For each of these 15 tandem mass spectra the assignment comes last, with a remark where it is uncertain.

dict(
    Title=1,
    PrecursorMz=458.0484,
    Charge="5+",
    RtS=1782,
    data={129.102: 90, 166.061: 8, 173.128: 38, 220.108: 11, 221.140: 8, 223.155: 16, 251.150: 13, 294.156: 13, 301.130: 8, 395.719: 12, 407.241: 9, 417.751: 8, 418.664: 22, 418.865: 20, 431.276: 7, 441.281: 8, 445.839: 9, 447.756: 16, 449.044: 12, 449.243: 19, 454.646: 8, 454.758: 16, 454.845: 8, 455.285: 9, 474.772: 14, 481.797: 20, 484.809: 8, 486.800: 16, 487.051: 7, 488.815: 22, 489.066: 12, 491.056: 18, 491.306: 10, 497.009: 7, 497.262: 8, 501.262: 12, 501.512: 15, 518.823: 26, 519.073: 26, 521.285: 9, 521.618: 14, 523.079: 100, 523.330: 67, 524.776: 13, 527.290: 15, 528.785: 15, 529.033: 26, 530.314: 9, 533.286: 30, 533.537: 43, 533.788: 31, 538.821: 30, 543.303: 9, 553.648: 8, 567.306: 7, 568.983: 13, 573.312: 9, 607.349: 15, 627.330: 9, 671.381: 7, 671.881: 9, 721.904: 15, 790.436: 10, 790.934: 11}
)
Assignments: 431.276 y7 2+ | 481.797 y8 2+ | 538.821 y9 2+ | 607.349 y10 2+ | 671.381 y11 2+ | 721.904 y12 2+ | 790.436 y13 2+ | 527.290 y13 3+ | 627.330 y15 3+ | 294.156 b2 | 407.241 b3 | 530.314 y9-NH3 2+ | 129.102 a1 | 454.646 precursor-NH3 5+ | 454.845 precursor-NH3 5+ M+1 | 671.881 y11 2+ M+1 | 790.934 y13 2+ M+1
Rank 1: (+57.02)-VHIYHHTQHNTFRVVGRK, 55% / VH(+57.02)IYHHTQHNTFRVVGRK, 15%
The fragments leave the site open.

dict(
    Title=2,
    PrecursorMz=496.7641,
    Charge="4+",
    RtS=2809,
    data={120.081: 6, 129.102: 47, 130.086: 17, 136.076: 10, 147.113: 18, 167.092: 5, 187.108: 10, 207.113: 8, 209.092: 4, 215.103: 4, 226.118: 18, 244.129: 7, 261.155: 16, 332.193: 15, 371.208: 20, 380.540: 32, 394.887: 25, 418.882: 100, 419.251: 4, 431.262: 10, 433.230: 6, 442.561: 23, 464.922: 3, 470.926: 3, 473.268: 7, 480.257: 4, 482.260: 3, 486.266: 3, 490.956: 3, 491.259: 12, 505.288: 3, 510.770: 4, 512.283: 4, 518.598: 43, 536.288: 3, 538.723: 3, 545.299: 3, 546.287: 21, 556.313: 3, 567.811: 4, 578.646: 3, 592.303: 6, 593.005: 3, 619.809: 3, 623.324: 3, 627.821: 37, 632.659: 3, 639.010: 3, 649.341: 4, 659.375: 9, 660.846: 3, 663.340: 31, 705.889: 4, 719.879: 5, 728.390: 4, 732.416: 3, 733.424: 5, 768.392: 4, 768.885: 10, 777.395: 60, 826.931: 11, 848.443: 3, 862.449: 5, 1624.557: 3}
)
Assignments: 147.113 y1 | 261.155 y2 | 332.193 y3 | 431.262 y4 | 546.287 y5 | 659.375 y6 | 473.268 b8 2+ | 380.540 b9 3+ | 627.821 b10 2+ | 418.882 b10 3+ | 663.340 b11 2+ | 442.561 b11 3+ | 719.879 b12 2+ | 480.257 b12 3+ | 777.395 b13 2+ | 518.598 b13 3+ | 826.931 b14 2+ | 862.449 b15 2+ | 129.102 y1-H2O | 130.086 y1-NH3 | 244.129 y2-NH3 | 768.392 b13-H2O 2+ | 768.885 b13-NH3 2+ | 207.113 a2 | 187.108 internal DV-CO | 215.103 internal DV | 136.076 imm(Y)
Rank 1: AYVRLARDH(+57.02)DALDVANK, 55% / AYVRLARDHD(+57.02)ALDVANK, 10% / (+57.02)-AYVRLARDHDALDVANK, 10%
The fragments leave the site open.

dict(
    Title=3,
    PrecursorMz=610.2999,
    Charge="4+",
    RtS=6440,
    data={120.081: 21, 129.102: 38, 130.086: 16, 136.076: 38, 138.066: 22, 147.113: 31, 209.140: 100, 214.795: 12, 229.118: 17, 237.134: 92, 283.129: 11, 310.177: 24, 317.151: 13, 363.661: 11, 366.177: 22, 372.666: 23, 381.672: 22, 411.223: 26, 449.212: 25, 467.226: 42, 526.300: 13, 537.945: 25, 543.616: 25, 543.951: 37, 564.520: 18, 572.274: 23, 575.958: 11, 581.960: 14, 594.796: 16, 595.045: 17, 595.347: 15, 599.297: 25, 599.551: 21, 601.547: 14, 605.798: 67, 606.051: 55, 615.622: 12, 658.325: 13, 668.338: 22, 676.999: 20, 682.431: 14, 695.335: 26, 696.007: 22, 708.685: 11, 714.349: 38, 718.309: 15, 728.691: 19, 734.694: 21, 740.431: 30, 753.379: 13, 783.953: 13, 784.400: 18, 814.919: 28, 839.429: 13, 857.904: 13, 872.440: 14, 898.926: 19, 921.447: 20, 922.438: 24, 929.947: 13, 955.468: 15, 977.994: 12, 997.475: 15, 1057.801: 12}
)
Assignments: -
Rank 1: unidentified

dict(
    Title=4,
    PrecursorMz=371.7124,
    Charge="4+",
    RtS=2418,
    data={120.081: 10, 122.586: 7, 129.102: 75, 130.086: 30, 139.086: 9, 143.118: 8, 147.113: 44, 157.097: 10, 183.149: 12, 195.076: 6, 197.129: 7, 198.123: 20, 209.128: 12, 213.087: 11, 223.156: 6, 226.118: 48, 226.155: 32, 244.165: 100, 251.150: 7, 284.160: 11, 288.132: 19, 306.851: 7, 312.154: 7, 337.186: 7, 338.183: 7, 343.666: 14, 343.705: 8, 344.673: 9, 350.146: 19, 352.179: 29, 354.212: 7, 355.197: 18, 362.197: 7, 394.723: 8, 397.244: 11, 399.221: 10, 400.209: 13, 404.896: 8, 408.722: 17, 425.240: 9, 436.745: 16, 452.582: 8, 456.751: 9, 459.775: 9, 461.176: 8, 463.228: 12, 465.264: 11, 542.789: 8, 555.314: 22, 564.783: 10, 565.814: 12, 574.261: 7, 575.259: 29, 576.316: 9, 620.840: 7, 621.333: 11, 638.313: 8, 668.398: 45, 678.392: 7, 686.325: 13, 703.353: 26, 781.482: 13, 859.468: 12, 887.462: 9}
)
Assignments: 147.113 y1 | 244.165 y2 | 122.586 y2 2+ | 355.197 y3 | 555.314 y5 | 668.398 y6 | 781.482 y7 | 459.775 y8 2+ | 306.851 y8 3+ | 565.814 y10 2+ | 452.582 y12 3+ | 226.155 b2 | 354.212 b3 | 703.353 b6 | 352.179 b6 2+ | 408.722 b7 2+ | 465.264 b8 2+ | 620.840 b11 2+ | 129.102 y1-H2O | 130.086 y1-NH3 | 621.333 y11-NH3 2+ | 209.128 b2-NH3 | 337.186 b3-NH3 | 686.325 b6-NH3 | 343.666 b6-NH3 2+ | 400.209 b7-NH3 2+ | 456.751 b8-NH3 2+ | 198.123 internal PQ-CO | 213.087 internal PD | 223.156 internal HI-CO | 226.118 internal PQ | 251.150 internal HI | 312.154 internal VTE(-18.01) | 350.146 internal PDH | 425.240 internal LVTE(-18.01) | 463.228 internal PDHI | 575.259 internal PQPDH | 576.316 internal PDHIL
Rank 1: KPQPDHILVTE(-18.01)PK, 65% / KPQPDHILVT(-18.01)EPK, 25%
The fragments leave the site open.

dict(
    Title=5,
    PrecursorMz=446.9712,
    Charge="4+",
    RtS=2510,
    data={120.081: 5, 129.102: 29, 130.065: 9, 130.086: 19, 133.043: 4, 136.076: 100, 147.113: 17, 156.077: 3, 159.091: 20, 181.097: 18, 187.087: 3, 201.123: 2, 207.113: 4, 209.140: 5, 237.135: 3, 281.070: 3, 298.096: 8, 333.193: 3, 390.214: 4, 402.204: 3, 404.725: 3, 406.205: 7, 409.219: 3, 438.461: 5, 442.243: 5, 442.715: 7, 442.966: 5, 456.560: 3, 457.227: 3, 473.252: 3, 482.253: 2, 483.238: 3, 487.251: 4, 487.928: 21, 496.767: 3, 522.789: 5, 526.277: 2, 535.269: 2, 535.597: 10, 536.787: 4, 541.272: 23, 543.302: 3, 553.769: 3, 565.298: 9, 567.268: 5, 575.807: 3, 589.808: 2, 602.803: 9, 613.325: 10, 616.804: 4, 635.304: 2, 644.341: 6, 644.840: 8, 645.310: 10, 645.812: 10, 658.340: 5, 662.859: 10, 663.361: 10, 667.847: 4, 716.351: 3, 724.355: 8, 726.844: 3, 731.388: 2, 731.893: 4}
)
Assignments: 147.113 y1 | 333.193 y2 | 390.214 y3 | 613.325 y10 2+ | 409.219 y10 3+ | 662.859 y11 2+ | 442.243 y11 3+ | 731.388 y12 2+ | 487.928 y12 3+ | 541.272 y13 3+ | 406.205 y13 4+ | 726.844 b12 2+ | 129.102 y1-H2O | 130.086 y1-NH3 | 575.807 y9-H2O 2+ | 442.715 precursor-NH3 4+ | 201.123 internal LS | 209.140 internal HV-CO | 237.135 internal HV | 298.096 internal C(+57.02)H | 133.043 imm(C(cam)) | 136.076 imm(Y) | 159.091 imm(W) | 442.966 precursor-NH3 4+ M+1 | 663.361 y11 2+ M+1 | 731.893 y12 2+ M+1
Rank 1: YC(+57.02)HVGRLSH(+57.02)EVGWK, 50% / YC(+57.02)HVGRLSHE(+57.02)VGWK, 15%
The fragments leave the site open.

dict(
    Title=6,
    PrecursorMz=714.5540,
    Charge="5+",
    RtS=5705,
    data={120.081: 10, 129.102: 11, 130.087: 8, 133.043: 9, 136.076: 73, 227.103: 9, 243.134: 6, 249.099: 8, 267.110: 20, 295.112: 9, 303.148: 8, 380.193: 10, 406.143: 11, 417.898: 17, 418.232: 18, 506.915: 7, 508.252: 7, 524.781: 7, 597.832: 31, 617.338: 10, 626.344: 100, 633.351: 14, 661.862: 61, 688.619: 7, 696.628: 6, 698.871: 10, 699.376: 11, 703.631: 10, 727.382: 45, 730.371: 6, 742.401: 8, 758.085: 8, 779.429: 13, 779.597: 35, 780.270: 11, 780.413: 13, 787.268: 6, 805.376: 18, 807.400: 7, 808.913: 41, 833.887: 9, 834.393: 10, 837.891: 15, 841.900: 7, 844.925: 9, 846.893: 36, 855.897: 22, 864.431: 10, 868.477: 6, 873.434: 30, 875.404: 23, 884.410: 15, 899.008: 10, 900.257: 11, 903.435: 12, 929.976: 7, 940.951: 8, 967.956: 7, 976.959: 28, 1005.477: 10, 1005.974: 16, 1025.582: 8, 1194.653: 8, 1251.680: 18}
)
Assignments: 1025.582 y9 | 1251.680 y11 | 626.344 y11 2+ | 417.898 y11 3+ | 661.862 y12 2+ | 727.382 y13 2+ | 808.913 y14 2+ | 873.434 y15 2+ | 929.976 y16 2+ | 267.110 b2 | 380.193 b3 | 508.252 b4 | 807.400 b7 | 805.376 b14 2+ | 855.897 b15 2+ | 976.959 b17 2+ | 129.102 y1-H2O | 130.087 y1-NH3 | 617.338 y11-H2O 2+ | 864.431 y15-H2O 2+ | 249.099 b2-H2O | 846.893 b15-H2O 2+ | 903.435 b16-H2O 2+ | 967.956 b17-H2O 2+ | 227.103 internal PE | 243.134 internal IE | 295.112 internal YM | 120.081 imm(F) | 133.043 imm(C(cam)) | 136.076 imm(Y) | 418.232 y11 3+ M+1
Rank 1: EHIQEGIVTHTFC(+57.02)GTIEYMAPEILTRSGH(+57.02)GK, 25%

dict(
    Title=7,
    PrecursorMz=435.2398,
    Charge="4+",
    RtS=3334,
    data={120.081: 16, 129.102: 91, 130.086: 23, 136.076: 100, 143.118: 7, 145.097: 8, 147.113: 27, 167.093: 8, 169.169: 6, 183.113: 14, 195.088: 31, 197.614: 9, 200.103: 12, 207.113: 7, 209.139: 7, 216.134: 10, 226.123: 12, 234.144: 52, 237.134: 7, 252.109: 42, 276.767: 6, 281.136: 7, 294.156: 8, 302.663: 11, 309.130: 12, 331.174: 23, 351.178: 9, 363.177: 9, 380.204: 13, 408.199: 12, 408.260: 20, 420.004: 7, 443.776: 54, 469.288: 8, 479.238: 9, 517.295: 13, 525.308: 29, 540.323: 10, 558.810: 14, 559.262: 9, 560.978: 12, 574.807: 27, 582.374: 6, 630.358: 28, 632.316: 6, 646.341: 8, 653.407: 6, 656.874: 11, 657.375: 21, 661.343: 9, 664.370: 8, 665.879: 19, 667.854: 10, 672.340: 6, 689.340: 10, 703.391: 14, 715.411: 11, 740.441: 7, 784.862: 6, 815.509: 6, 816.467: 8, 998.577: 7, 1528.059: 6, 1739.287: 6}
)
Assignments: 147.113 y1 | 234.144 y2 | 815.509 y7 | 408.260 y7 2+ | 443.776 y8 2+ | 525.308 y9 2+ | 630.358 y11 2+ | 665.879 y12 2+ | 715.411 y13 2+ | 560.978 y16 3+ | 309.130 b4 | 408.199 b5 | 479.238 b6 | 689.340 b8 | 129.102 y1-H2O | 130.086 y1-NH3 | 216.134 y2-H2O | 656.874 y12-H2O 2+ | 281.136 a4 | 380.204 a5 | 661.343 a8 | 167.093 internal GH-CO | 195.088 internal GH | 200.103 internal QA | 209.139 internal HV-CO | 237.134 internal HV | 252.109 internal GGH | 294.156 internal GHV | 351.178 internal GGHV | 469.288 internal AIRQ | 136.076 imm(Y)
Rank 1: GGGHVAQ(-17.03)VYAIRQAISK, 75%

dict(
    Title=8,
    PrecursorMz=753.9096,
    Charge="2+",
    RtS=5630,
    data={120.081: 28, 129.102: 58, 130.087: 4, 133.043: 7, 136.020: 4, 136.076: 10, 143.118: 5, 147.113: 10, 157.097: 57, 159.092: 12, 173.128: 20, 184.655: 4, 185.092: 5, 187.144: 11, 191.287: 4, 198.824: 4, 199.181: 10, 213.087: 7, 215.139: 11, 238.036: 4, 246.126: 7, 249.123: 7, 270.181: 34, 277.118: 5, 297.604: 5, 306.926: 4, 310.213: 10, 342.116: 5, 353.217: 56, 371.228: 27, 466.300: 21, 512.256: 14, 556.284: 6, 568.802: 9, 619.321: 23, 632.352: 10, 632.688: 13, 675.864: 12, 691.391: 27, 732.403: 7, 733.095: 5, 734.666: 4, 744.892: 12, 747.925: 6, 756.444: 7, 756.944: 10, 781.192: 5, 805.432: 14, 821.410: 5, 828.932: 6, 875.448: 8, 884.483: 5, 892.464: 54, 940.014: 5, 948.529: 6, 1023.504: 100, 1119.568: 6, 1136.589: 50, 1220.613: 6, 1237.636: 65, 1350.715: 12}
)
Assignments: 147.113 y1 | 691.391 y5 | 805.432 y6 | 892.464 y7 | 1023.504 y8 | 512.256 y8 2+ | 1136.589 y9 | 568.802 y9 2+ | 1237.636 y10 | 619.321 y10 2+ | 1350.715 y11 | 675.864 y11 2+ | 157.097 b1 | 270.181 b2 | 371.228 b3 | 130.087 y1-NH3 | 1119.568 y9-NH3 | 1220.613 y10-NH3 | 353.217 b3-H2O | 466.300 b4-H2O | 129.102 a1 | 187.144 internal IT-CO | 215.139 internal IT | 136.076 imm(Y)
Rank 1: (+43.01)-IITIMSNPRQYK, 85%
Monoisotopic mass: 1505.8024 Da

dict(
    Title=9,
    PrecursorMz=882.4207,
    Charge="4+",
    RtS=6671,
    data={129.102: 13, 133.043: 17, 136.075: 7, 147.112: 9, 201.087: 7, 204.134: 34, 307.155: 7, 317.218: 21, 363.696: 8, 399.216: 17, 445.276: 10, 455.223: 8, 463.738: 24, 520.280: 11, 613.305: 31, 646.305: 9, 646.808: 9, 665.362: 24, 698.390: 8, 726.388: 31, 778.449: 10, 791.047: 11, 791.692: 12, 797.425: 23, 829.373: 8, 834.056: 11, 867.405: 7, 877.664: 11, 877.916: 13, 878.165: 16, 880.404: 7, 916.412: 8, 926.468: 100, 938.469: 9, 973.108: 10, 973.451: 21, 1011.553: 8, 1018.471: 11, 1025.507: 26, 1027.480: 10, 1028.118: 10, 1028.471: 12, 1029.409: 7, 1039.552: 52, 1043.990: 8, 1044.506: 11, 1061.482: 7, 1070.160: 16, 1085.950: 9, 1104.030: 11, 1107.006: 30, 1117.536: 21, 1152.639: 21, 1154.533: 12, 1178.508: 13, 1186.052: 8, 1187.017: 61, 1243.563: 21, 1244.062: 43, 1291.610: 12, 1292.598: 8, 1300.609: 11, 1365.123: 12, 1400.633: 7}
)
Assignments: 147.112 y1 | 204.134 y2 | 317.218 y3 | 445.276 y4 | 665.362 y6 | 778.449 y7 | 938.469 y8 | 1025.507 y9 | 1154.533 y10 | 1291.610 y11 | 646.305 y11 2+ | 1107.006 y18 2+ | 1187.017 y19 2+ | 791.692 y19 3+ | 1243.563 y20 2+ | 829.373 y20 3+ | 613.305 b5 | 307.155 b5 2+ | 726.388 b6 | 363.696 b6 2+ | 797.425 b7 | 399.216 b7 2+ | 926.468 b8 | 463.738 b8 2+ | 1039.552 b9 | 520.280 b9 2+ | 1152.639 b10 | 1043.990 b17 2+ | 1117.536 b18 2+ | 1186.052 b19 2+ | 791.047 b19 3+ | 834.056 b20 3+ | 916.412 b22 3+ | 973.108 b24 3+ | 1027.480 b25 3+ | 1070.160 b26 3+ | 129.102 y1-H2O | 1178.508 y19-NH3 2+ | 455.223 b8-NH3 2+ | 1365.123 b22-H2O 2+ | 698.390 a6 | 1011.553 a9 | 877.664 precursor-NH3 4+ | 201.087 internal AE | 133.043 imm(C(cam)) | 136.075 imm(Y) | 646.808 y11 2+ M+1 | 877.916 precursor-NH3 4+ M+1 | 878.165 precursor-NH3 4+ M+2 | 973.451 b24 3+ M+1 | 1244.062 y20 2+ M+1
Rank 1: DRNLNIAELLC(+57.02)ASC(+57.02)NRWFHESC(+57.02)IGYQLGK picked at isotope +2, 99%
Monoisotopic mass: 3523.6547 Da

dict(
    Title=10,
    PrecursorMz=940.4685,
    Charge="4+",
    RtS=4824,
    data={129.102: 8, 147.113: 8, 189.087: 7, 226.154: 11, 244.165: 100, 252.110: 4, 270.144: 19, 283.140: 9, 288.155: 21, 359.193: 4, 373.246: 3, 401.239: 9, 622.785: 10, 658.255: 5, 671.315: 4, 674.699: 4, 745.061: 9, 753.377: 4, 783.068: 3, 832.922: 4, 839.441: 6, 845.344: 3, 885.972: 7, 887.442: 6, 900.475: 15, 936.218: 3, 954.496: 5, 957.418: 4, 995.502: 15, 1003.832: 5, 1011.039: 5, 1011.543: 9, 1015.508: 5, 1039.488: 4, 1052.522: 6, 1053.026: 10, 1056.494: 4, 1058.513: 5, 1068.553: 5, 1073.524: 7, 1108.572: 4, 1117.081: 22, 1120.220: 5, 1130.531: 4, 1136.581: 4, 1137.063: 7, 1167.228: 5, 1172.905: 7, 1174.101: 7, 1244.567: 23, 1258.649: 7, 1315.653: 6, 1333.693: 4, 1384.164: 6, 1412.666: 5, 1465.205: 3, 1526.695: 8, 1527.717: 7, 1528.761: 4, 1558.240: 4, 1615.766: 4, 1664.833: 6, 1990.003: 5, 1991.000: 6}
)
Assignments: 147.113 y1 | 244.165 y2 | 359.193 y3 | 900.475 y9 | 1015.508 y10 | 885.972 y17 2+ | 954.496 y18 2+ | 1011.039 y19 2+ | 1068.553 y20 2+ | 1117.081 y21 2+ | 745.061 y21 3+ | 1174.101 y22 2+ | 783.068 y22 3+ | 1003.832 y28 3+ | 1120.220 y30 3+ | 189.087 b2 | 288.155 b3 | 401.239 b4 | 887.442 b7 | 1130.531 b9 | 1244.567 b10 | 622.785 b10 2+ | 671.315 b11 2+ | 1412.666 b12 | 1526.695 b13 | 129.102 y1-H2O | 226.154 y2-H2O | 1108.572 y21-NH3 2+ | 270.144 b3-H2O | 373.246 a4 | 936.218 precursor-NH3 4+ | 252.110 internal HN | 283.140 internal NPA | 1011.543 y19 2+ M+1
Rank 1: TSVIWYHNENPANPDIHNTVRATLN(+0.98)GNVSLADPK, 98%
Monoisotopic mass: 3757.8449 Da

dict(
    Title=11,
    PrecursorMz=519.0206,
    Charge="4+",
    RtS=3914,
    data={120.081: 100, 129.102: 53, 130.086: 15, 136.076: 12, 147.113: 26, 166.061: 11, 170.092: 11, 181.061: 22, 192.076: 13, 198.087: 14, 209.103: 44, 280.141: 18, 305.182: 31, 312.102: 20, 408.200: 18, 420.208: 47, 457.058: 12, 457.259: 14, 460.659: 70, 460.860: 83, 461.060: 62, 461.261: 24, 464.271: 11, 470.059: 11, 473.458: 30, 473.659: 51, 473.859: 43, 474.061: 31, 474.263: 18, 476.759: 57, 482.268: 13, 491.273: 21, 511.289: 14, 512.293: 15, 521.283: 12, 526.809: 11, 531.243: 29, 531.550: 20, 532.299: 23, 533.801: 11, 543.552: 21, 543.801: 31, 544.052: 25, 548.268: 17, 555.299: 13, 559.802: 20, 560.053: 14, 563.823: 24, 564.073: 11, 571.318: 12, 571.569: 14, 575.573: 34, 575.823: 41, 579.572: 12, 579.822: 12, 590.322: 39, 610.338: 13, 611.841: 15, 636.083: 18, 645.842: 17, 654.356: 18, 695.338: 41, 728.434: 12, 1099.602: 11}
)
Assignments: 147.113 y1 | 305.182 y3 | 420.208 y4 | 548.268 y5 | 695.338 y6 | 209.103 b2 | 280.141 b3 | 408.200 b4 | 521.283 b5 | 476.759 b8 2+ | 590.322 b10 2+ | 654.356 b11 2+ | 129.102 y1-H2O | 130.086 y1-NH3 | 531.243 y5-NH3 | 645.842 b11-NH3 2+ | 512.293 internal RQIN | 120.081 imm(F)
Rank 1: AHAQIFRQINQAFQN(+0.98)GTK, 98%
Monoisotopic mass: 2072.0552 Da

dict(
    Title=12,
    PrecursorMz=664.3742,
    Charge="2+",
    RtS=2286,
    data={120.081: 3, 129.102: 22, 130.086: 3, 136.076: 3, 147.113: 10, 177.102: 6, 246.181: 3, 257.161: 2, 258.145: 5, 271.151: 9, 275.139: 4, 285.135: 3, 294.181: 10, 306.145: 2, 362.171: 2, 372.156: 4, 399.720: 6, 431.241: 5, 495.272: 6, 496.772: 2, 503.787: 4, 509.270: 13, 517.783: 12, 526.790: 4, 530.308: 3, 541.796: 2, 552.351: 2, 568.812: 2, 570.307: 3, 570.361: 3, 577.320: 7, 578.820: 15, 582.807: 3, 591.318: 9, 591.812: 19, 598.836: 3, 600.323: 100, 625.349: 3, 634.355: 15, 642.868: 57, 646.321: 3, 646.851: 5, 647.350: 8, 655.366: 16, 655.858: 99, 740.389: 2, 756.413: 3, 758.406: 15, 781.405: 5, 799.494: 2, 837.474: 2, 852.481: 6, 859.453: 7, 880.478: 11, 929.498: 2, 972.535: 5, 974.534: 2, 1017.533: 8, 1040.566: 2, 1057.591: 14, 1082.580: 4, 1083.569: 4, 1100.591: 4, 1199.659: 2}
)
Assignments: 147.113 y1 | 294.181 y2 | 431.241 y3 | 530.308 y4 | 799.494 y6 | 1057.591 y9 | 271.151 b2 | 399.720 b7 2+ | 517.783 b9 2+ | 591.318 b10 2+ | 129.102 y1-H2O | 130.086 y1-NH3 | 1040.566 y9-NH3 | 598.836 y10-NH3 2+ | 781.405 b7-NH3 | 880.478 b8-NH3 | 1017.533 b9-NH3 | 509.270 b9-NH3 2+ | 582.807 b10-NH3 2+ | 655.366 precursor-H2O 2+ | 655.858 precursor-NH3 2+ | 120.081 imm(F)
Rank 1: (+43.01)-ARGSNLRVHFK, 45%

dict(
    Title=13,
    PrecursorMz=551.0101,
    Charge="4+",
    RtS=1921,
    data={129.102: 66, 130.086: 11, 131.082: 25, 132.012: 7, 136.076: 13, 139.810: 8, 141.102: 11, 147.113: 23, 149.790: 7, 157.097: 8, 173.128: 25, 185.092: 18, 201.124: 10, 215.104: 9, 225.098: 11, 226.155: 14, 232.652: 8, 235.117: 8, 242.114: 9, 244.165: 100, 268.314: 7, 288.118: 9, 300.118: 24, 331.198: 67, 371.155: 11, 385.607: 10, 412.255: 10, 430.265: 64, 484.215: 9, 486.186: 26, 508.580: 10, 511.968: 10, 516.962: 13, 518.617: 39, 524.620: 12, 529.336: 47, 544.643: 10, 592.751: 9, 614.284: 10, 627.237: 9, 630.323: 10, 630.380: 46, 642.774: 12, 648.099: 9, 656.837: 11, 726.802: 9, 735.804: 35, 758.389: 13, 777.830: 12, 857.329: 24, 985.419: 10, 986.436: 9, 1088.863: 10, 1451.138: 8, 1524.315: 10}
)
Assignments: 147.113 y1 | 244.165 y2 | 331.198 y3 | 430.265 y4 | 529.336 y5 | 630.380 y6 | 288.118 b2 | 627.237 b5 | 857.329 b7 | 985.419 b8 | 642.774 b11 2+ | 735.804 b13 2+ | 129.102 y1-H2O | 130.086 y1-NH3 | 226.155 y2-H2O | 157.097 y3-H2O 2+ | 412.255 y4-H2O | 484.215 b8-H2O 2+ | 726.802 b13-H2O 2+ | 131.082 a1 | 173.128 internal TV-CO | 185.092 internal PS | 201.124 internal TV | 225.098 internal SH | 300.118 internal PSD | 371.155 internal PSDA | 486.186 internal PSDAD
Rank 1: (+57.02)-TESHDTEKPSDADTTVVSPK, 60% / TESH(+57.02)DTEKPSDADTTVVSPK, 5%
The fragments leave the site open.

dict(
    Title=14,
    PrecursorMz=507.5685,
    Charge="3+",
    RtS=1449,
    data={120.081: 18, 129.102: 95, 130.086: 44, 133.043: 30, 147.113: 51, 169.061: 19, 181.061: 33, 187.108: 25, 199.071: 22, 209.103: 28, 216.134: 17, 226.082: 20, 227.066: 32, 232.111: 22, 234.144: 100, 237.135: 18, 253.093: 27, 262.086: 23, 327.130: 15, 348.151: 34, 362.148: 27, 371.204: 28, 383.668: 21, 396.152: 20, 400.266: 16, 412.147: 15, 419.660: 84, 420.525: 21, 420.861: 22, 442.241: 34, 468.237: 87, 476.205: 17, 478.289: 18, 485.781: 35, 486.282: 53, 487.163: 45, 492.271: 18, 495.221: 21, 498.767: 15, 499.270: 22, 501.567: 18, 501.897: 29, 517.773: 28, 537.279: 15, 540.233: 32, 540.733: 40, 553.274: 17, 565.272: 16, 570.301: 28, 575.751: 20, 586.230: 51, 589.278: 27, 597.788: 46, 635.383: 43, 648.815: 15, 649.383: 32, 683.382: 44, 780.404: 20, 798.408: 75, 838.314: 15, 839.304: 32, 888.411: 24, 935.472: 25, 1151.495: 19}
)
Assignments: 147.113 y1 | 234.144 y2 | 371.204 y3 | 442.241 y4 | 570.301 y5 | 683.382 y6 | 798.408 y7 | 935.472 y8 | 468.237 y8 2+ | 517.773 y9 2+ | 597.788 y10 2+ | 327.130 b3 | 487.163 b4 | 586.230 b5 | 362.148 b6 2+ | 838.314 b7 | 419.660 b7 2+ | 476.205 b8 2+ | 540.233 b9 2+ | 575.751 b10 2+ | 129.102 y1-H2O | 130.086 y1-NH3 | 216.134 y2-H2O | 553.274 y5-NH3 | 780.404 y7-H2O | 589.278 y10-NH3 2+ | 226.082 b2-H2O | 227.066 b2-NH3 | 501.567 precursor-H2O 3+ | 501.897 precursor-NH3 3+ | 181.061 internal DT(-18.01)-H2O | 199.071 internal DT(-18.01) | 209.103 internal AH | 237.135 internal VH | 253.093 internal HD | 133.043 imm(C(cam)) | 540.733 b9 2+ M+1
Rank 1: QDT(-18.01)C(+57.02)VHDLQAHSK, 80% / QD(-18.01)TC(+57.02)VHDLQAHSK, 10%
The fragments leave the site open.

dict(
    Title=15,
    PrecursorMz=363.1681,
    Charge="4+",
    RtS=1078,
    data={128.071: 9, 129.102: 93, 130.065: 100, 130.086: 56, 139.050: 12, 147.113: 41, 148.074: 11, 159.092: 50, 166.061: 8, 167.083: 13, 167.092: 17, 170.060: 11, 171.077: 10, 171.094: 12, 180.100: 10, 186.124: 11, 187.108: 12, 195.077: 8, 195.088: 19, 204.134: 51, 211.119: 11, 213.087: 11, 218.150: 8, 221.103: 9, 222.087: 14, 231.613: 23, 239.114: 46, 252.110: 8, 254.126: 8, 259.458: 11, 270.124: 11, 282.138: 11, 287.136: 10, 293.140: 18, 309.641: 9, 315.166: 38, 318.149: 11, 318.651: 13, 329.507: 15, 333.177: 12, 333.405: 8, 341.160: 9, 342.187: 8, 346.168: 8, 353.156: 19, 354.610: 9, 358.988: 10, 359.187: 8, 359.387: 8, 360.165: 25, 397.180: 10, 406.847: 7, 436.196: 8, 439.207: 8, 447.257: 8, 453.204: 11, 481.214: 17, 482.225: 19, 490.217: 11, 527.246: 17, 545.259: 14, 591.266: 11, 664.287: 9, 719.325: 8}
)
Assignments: 147.113 y1 | 204.134 y2 | 333.177 y3 | 167.092 y3 2+ | 545.259 y5 | 239.114 b2 | 353.156 b3 | 591.266 b5 | 719.325 b6 | 360.165 b6 2+ | 453.204 b7 2+ | 129.102 y1-H2O | 130.086 y1-NH3 | 186.124 y2-H2O | 187.108 y2-NH3 | 315.166 y3-H2O | 527.246 y5-H2O | 490.217 y8-NH3 2+ | 221.103 b2-H2O | 436.196 b4-H2O | 211.119 a2 | 195.077 internal ET(-18.01)-H2O | 213.087 internal ET(-18.01) | 252.110 internal HN | 481.214 internal NTHQ | 159.092 imm(W)
Rank 1: THNTHQWET(-18.01)EGK, 60% / THNTHQWE(-18.01)TEGK, 30%
The fragments leave the site open.

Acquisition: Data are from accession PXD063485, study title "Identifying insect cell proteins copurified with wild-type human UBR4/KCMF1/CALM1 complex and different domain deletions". Species sampled: Trichoplusia ni. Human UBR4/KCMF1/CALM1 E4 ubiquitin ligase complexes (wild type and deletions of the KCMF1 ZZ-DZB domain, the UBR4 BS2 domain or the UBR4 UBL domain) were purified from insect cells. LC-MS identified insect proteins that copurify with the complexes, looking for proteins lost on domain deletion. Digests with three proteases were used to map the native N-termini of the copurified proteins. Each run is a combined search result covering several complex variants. Experimental condition: strain: High Five cells; material: purified recombinant human UBR4/KCMF1/CALM1 complex with copurified insect proteins; extract: HisTrap affinity and size-exclusion purification. The digesting enzyme was trypsin. The instrument in this experiment was Orbitrap Exploris 480; ions were fragmented by HCD.